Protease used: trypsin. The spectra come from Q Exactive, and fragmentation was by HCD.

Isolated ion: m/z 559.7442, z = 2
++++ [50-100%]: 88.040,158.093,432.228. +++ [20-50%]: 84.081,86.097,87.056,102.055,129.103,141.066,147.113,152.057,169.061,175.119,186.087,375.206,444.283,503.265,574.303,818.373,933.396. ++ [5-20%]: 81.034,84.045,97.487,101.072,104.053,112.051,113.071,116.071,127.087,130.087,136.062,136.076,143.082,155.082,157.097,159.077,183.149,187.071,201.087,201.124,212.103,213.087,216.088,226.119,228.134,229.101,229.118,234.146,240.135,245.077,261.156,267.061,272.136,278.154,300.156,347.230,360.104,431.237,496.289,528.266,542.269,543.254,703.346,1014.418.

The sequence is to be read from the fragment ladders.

The precursor ion at m/z 559.7442 carries charge 2+, so its neutral mass is 1117.474 Da.

The y series is read from the C-terminus and starts from water plus a proton (19.018):
y1 147.113: +128.095 = K
y2 278.154: +131.041 = M
y3 375.206: +97.052 = P
y4 432.228: +57.022 = G
y5 503.265: +71.037 = A
y6 574.303: +71.038 = A
y7 703.346: +129.043 = E
y8 818.373: +115.027 = D
y9 933.396: +115.023 = D
Between the last y ion and the whole peptide (MH+): 185.09 = a mass that would fit A + N, or G + Q

These singly charged ions give only part of the sequence: {185.09}DDEAAGPMK.

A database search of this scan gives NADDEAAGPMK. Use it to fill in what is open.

NA accounts for the 185.09 gap (calc. 185.080).
The peptide's calculated mass is 1117.471 Da.

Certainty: 0.99
Interpreted peaks: 84.045 is imm(E-18) | 84.081 is imm(K-17) | 87.056 is a1 | 88.040 is imm(D) | 102.055 is imm(E) | 104.053 is imm(M) | 127.087 is int(GP-28) | 129.103 is y1-18 | 130.087 is y1-17 | 143.082 is int(AA) | 147.113 is y1 | 155.082 is int(GP) | 158.093 is a2 | 159.077 is int(AD-28) | 169.061 is b2-17 | 186.087 is b2 | 187.071 is int(AD) | 201.087 is int(EA) | 226.119 is int(AGP) | 229.101 is int(PM) | 245.077 is int(DE) | 278.154 is y2 | 360.104 is int(DDE) | 375.206 is y3 | 432.228 is y4 | 503.265 is y5 | 574.303 is y6 | 703.346 is y7 | 818.373 is y8 | 933.396 is y9